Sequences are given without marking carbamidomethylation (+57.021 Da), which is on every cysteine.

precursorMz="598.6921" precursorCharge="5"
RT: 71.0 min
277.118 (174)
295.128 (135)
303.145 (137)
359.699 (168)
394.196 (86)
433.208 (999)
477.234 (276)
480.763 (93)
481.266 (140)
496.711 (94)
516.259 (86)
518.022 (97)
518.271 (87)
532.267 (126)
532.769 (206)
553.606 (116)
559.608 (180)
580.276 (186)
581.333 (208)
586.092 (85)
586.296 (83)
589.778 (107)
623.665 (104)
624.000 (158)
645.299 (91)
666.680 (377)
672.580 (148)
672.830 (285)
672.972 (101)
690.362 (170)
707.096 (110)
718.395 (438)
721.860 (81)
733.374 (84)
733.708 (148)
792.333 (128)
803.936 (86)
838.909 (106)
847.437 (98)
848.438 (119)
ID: EAQKRETRAALETLAEAEAEM[+15.9949]ENVHF - probable, 90%
Mass error: -0.2 ppm | Matched intensity: 24% | Bonds covered: 7 of 25 | Observed mass: 2988.424 Da | Stretches of unproven order: E1-A17, N23-V24, H25-F26
Peaks accounted for: 303.145 is y2, 516.259 is y4, 645.299 is y5, 792.333 is y6, 496.711 is y8++, 623.665 is b17+++, 666.680 is b18+++, 690.362 is b19+++, 733.374 is b20+++, 624.000 is b17+++ M+1, 733.708 is b20+++ M+1

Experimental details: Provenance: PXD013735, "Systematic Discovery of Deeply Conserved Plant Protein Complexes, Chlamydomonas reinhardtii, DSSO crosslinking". Sample species: Chlamydomonas reinhardtii. Sample conditions: run type: fraction series; strain: UTEX 90; material: whole-cell native extract; treatment: DSSO crosslinking (0.5 mM, 1 hour); extract: size exclusion chromatography fraction of native extract; fraction: SEC fraction 16. Proteins were proteolysed with chymotrypsin. Which instrument and fragmentation? Orbitrap Fusion Lumos and CID.